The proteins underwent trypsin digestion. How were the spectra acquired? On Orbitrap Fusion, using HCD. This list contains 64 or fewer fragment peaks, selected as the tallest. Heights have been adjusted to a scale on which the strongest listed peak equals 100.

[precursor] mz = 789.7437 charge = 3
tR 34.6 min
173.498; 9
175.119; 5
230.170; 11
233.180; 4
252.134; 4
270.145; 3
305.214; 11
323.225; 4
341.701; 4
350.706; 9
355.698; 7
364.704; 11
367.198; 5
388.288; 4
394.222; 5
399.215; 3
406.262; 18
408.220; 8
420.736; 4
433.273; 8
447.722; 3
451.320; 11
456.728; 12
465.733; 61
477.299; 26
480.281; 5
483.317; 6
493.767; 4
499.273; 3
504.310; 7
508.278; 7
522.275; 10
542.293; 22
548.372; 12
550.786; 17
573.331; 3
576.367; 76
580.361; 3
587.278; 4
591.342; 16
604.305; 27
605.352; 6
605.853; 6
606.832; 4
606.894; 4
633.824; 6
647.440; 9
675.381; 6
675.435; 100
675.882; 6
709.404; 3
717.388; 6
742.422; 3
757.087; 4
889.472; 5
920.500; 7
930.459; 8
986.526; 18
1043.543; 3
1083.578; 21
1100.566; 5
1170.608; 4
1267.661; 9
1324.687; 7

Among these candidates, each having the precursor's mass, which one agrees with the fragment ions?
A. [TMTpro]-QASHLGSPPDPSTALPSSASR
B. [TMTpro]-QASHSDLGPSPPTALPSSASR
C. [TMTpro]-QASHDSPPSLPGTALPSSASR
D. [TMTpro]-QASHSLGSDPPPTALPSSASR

B fits best. Matched b and y ions by option: 8 for A, 22 for B, 13 for C and 13 for D.

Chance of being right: 99%
Explained peaks:
y1	175.119
int PTA-H2O	252.134
int PTA	270.145
whole tag	305.214
b4-H2O 2+	355.698
b4 2+	364.704
int PPTA	367.198
b5-H2O 2+	399.215
b5 2+	408.220
b1	433.273
b6-H2O 2+	456.728
b6 2+	465.733
int PPTAL	480.281
y10 2+	493.767
b2	504.310
b7 2+	522.275
y11 2+	542.293
b8 2+	550.786
b3-H2O	573.331
y6-NH3	587.278
b3	591.342
y6	604.305
b10-H2O 2+	633.824
y7	717.388
y9	889.472
b6	930.459
y10	986.526
b7	1043.543
y11	1083.578
b8	1100.566
y12	1170.608
y13	1267.661
y14	1324.687